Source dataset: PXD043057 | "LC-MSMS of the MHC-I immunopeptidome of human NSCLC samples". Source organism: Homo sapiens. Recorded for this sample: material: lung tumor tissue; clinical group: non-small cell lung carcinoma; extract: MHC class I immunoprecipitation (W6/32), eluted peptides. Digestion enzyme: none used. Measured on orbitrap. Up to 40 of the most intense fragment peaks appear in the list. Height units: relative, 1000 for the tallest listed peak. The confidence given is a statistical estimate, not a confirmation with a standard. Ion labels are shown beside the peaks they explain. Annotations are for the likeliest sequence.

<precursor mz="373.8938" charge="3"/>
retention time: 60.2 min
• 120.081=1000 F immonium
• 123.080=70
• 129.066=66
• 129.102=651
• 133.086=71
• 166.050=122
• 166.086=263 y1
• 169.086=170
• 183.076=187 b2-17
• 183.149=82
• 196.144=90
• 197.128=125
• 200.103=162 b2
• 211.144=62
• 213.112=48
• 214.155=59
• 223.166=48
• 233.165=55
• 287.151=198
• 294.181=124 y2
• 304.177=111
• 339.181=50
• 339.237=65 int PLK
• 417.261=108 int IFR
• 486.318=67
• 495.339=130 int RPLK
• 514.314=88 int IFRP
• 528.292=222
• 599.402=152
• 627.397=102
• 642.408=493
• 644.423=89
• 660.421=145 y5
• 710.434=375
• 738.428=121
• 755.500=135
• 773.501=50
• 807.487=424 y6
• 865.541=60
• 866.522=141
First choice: AQIFRPLKF
Est. probability: 0.99
Molecular formula: C55H86N14O11
Calculated mass: 1118.6600 Da
Precursor mass error: -0.4 ppm
Matched intensity: 40%
Backbone bonds with an ion: 5 of 8
Protein: 116 kDa U5 small nuclear ribonucleoprotein component (EFTUD2, Q15029)
Position in protein: 574-582
Observed mass: 1118.660 Da